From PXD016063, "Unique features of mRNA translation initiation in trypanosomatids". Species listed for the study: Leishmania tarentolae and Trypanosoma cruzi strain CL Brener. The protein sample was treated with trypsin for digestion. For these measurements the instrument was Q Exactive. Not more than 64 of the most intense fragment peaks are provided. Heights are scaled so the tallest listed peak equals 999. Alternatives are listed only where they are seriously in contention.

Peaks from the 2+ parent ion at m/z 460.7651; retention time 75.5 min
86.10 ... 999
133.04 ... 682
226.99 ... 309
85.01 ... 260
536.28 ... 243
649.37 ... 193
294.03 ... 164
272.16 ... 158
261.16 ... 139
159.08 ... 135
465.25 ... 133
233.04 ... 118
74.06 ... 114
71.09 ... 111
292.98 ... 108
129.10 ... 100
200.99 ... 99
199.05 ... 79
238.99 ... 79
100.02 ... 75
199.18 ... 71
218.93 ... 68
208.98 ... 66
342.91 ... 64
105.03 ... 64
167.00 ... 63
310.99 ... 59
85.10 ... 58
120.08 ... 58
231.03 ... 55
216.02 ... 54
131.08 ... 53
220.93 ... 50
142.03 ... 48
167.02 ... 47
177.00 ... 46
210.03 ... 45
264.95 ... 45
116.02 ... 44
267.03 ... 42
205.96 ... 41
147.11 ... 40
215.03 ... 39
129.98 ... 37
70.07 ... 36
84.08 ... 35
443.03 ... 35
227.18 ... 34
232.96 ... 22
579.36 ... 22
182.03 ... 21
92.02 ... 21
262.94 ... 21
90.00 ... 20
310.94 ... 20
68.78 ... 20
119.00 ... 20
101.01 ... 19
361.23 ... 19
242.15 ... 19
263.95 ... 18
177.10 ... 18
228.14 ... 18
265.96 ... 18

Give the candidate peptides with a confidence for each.
TGIIAGFNK
Certainty: 0.99
Runners-up: none

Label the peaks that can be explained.
mz,ion
86.10,L/I immonium
536.28,y5+
649.37,y6+
272.16,b3+
261.16,y2+
159.08,b2+
465.25,y4+
74.06,a1+
129.10,y1-H2O+
120.08,F immonium
131.08,a2+
147.11,y1+
84.08,K-NH3 immonium
242.15,internal IAG

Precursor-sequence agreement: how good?
From the calculated m/z, 460.7636, an error of +3.2 ppm follows.